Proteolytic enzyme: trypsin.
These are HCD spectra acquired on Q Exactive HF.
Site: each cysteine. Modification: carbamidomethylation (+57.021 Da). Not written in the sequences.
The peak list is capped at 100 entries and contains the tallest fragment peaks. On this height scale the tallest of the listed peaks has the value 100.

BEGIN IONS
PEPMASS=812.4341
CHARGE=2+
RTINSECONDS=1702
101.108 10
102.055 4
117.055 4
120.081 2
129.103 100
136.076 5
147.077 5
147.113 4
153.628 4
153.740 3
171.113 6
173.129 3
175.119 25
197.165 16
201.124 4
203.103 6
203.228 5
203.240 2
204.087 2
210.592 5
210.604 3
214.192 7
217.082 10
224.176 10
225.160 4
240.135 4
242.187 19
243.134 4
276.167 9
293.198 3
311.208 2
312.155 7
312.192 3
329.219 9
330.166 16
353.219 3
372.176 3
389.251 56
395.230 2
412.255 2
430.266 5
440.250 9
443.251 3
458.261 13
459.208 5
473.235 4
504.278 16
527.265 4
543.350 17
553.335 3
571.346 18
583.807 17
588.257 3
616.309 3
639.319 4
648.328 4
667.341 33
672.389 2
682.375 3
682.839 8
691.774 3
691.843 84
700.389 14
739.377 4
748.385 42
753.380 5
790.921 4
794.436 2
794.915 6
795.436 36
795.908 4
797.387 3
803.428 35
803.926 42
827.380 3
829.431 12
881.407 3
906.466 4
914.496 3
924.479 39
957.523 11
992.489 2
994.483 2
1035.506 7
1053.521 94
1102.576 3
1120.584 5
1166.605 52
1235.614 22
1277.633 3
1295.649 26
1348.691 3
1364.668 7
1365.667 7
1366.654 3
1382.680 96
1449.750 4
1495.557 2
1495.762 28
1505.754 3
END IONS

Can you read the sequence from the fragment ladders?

Charge 2+ and m/z 812.4341 put the neutral mass of the precursor at 1622.854 Da.

y series, C-terminal residue first, counted from water plus a proton (19.018):
y1 175.119: +156.101 = R
y2 276.167: +101.048 = T
y3 389.251: +113.084 = L/I
y4 504.278: +115.027 = D
y5 667.341: +163.063 = Y
y6 795.436: +128.095 = K
y7 924.479: +129.043 = E
y8 1053.521: +129.042 = E
y9 1166.605: +113.084 = L/I
y10 1295.649: +129.044 = E
y11 1382.680: +87.031 = S
y12 1495.762: +113.082 = L/I
The whole peptide (MH+) lies 128.10 above the last y ion, matching K

From the N-terminus, the b series, with one proton (1.007) as its origin:
b2 242.187: +241.180 = maybe K + L/I; order not shown
b3 329.219: +87.032 = S
b4 458.261: +129.042 = E
b5 571.346: +113.085 = L/I
b6 700.389: +129.043 = E
b7 829.431: +129.042 = E
b8 957.523: +128.092 = K
b9 1120.584: +163.061 = Y
b10 1235.614: +115.030 = D
b11 1348.691: +113.077 = L/I
b12 1449.750: +101.059 = T
Gap from the last b ion to MH+ - H2O: 156.10 = R

Answer: the peptide is KLSEIEEKYDLTR, with calculated mass 1622.852 Da. The ladders do not distinguish L from I.

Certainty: 0.99
Peak annotations:
| m/z | ion |
|---|---|
| 101.11 | a1 |
| 102.06 | E immonium |
| 136.08 | Y immonium |
| 173.13 | internal-LS-CO |
| 175.12 | y1 |
| 201.12 | internal-LS |
| 214.19 | a2 |
| 217.08 | internal-SE |
| 224.18 | b2-H2O |
| 225.16 | b2-NH3 |
| 242.19 | b2 |
| 243.13 | internal-EI |
| 276.17 | y2 |
| 311.21 | b3-H2O |
| 312.16 | internal-LSE-H2O |
| 312.19 | b3-NH3 |
| 329.22 | b3 |
| 330.17 | internal-LSE |
| 372.18 | internal-EIE |
| 389.25 | y3 |
| 430.27 | a4 |
| 440.25 | b4-H2O |
| 443.25 | internal-LSEI |
| 458.26 | b4 |
| 459.21 | internal-SEIE |
| 504.28 | y4 |
| 527.27 | y8++ |
| 543.35 | a5 |
| 553.34 | b5-H2O |
| 571.35 | b5 |
| 583.81 | y9++ |
| 639.32 | y10-H2O++ |
| 648.33 | y10++ |
| 667.34 | y5 |
| 672.39 | a6 |
| 682.38 | b6-H2O |
| 682.84 | y11-H2O++ |
| 691.84 | y11++ |
| 700.39 | b6 |
| 739.38 | y12-H2O++ |
| 748.39 | y12++ |
| 795.44 | y6 |
| 803.43 | p-H2O++ |
| 803.93 | p-NH3++ |
| 829.43 | b7 |
| 906.47 | y7-H2O |
| 924.48 | y7 |
| 957.52 | b8 |
| 1035.51 | y8-H2O |
| 1053.52 | y8 |
| 1102.58 | b9-H2O |
| 1120.58 | b9 |
| 1166.61 | y9 |
| 1235.61 | b10 |
| 1277.63 | y10-H2O |
| 1295.65 | y10 |
| 1348.69 | b11 |
| 1364.67 | y11-H2O |
| 1365.67 | y11-H2O isotope |
| 1382.68 | y11 |
| 1449.75 | b12 |
| 1495.76 | y12 |